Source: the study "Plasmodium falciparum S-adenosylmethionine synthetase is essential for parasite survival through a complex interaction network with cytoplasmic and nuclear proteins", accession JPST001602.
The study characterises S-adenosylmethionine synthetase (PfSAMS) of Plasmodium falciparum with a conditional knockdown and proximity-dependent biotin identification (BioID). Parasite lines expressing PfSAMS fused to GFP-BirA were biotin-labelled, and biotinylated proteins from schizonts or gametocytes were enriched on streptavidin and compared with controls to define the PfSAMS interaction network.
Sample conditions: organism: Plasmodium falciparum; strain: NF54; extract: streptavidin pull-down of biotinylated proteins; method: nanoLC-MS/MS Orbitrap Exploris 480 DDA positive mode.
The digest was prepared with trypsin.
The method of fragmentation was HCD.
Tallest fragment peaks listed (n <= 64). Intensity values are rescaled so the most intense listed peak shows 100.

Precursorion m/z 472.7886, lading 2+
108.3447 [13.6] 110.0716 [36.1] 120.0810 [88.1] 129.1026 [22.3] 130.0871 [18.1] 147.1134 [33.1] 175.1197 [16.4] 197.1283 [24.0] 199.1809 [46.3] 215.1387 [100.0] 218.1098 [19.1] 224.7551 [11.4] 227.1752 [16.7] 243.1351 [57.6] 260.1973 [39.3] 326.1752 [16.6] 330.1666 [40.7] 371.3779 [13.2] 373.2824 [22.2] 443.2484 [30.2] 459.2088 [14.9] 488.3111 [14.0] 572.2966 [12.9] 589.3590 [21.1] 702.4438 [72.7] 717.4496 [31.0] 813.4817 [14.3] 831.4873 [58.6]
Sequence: IELTDILK
Certainty: almost certain, 99%
Modifications: none | Elemental formula: C43H77N9O14 | Calculated monoisotopic mass: 943.5590 Da | Matched intensity: 67% | Measured neutral mass: 943.563 Da
Fragment assignments:
108.3447 [13.6][?] 110.0716 [36.1][?] 120.0810 [88.1][?] 129.1026 [22.3][y1-H2O] 130.0871 [18.1][y1-NH3] 147.1134 [33.1][y1] 175.1197 [16.4][?] 197.1283 [24.0][?] 199.1809 [46.3][IL-CO internal] 215.1387 [100.0][a2] 218.1098 [19.1][?] 224.7551 [11.4][?] 227.1752 [16.7][IL internal] 243.1351 [57.6][b2] 260.1973 [39.3][y2] 326.1752 [16.6][?] 330.1666 [40.7][LTD internal] 371.3779 [13.2][?] 373.2824 [22.2][y3] 443.2484 [30.2][?] 459.2088 [14.9][ELTD internal] 488.3111 [14.0][y4] 572.2966 [12.9][b5] 589.3590 [21.1][y5] 702.4438 [72.7][y6] 717.4496 [31.0][?] 813.4817 [14.3][y7-H2O] 831.4873 [58.6][y7]